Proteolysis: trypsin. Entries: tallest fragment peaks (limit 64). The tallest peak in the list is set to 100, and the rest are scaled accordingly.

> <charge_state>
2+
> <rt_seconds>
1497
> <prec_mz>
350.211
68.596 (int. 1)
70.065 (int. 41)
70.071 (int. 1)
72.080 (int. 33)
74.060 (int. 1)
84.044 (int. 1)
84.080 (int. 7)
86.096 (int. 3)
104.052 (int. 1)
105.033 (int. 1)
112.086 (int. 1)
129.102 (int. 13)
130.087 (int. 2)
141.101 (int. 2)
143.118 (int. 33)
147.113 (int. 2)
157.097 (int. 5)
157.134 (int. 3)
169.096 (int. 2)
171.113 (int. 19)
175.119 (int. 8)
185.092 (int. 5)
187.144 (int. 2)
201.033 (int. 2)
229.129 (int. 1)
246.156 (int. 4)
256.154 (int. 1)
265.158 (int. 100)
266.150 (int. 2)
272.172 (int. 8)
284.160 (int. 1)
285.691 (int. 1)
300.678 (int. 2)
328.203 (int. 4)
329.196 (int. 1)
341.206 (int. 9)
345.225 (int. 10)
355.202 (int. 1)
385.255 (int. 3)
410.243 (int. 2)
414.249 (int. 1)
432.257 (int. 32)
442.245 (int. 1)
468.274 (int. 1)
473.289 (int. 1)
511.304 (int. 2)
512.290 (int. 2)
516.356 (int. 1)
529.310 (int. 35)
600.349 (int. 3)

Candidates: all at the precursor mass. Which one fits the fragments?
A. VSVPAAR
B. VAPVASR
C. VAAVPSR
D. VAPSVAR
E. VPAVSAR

Answer: D

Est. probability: 99%
Assignments: 265.158 is y5²⁺, 70.065 is Imm-P, 529.310 is y5, 143.118 is a2, 72.080 is Imm-V, 432.257 is y4, 171.113 is b2, 345.225 is y3, 341.206 is prec-H2O²⁺, 175.119 is y1, 185.092 is int(PS), 157.097 is int(PS-CO), 246.156 is y2, 600.349 is y6, 300.678 is y6²⁺, 141.101 is int(AP-CO), 266.150 is int(PSV-H2O), 511.304 is y5-H2O, 169.096 is int(AP), 229.129 is y2-NH3, 256.154 is y5-H2O²⁺, 284.160 is int(PSV), 355.202 is b4, 414.249 is y4-H2O, 112.086 is Imm-R-NH3